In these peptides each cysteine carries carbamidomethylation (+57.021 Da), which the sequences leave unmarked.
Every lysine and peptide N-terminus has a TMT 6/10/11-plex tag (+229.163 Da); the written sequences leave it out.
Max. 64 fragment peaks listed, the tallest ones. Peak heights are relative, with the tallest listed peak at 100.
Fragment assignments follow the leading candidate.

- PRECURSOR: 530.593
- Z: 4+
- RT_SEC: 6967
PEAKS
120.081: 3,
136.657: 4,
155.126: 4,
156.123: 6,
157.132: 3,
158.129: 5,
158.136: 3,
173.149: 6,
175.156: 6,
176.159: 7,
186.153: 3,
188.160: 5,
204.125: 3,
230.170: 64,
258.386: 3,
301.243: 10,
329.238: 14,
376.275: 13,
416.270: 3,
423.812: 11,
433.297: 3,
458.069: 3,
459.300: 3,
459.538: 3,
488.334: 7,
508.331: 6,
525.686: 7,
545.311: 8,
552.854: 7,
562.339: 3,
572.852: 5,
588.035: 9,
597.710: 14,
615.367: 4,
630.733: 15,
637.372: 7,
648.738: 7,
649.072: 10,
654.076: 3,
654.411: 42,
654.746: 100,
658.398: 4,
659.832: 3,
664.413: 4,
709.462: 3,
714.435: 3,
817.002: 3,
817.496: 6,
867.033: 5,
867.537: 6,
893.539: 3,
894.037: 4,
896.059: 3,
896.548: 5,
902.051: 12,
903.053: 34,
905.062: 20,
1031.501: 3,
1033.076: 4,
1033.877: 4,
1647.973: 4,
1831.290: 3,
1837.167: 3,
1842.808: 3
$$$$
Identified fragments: 230.17: cleaved tag; 301.24: a1; 329.24: b1; 376.28: y1; 416.27: b2; 423.81: y3^2; 488.33: y4^2; 508.33: b5^2; 525.69: y7^3; 545.31: b3; 552.85: y5^2; 572.85: b6^2; 597.71: y9^3; 637.37: b7^2; 658.40: b4; 896.06: y9^2
Candidate: VSELKEELKK [secure]
PTMs: only the fixed ones | Formula: C85[13C]16H175N17[15N]4O26 | Calculated mass: 2118.3435 Da | Intensity explained: 31% | Bonds covered: 8 of 9 | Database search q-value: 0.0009 | Protein: Heterogeneous nuclear ribonucleoprotein U (Hnrnpu, Q8VEK3) | Location: 13-22 | Taxon: Mus musculus | Order taken from the database: L8-K9

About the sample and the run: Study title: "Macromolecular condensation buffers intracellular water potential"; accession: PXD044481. The sample was prepared from Mus musculus. The sample: material: primary lung fibroblasts; tmt channels: control, hypoosmotic, hyperosmotic, low temperature, high temperature (duplicates) mixed in one run. The peptides result from digestion with trypsin. Peptides were fragmented with HCD and the spectra were recorded on Q Exactive.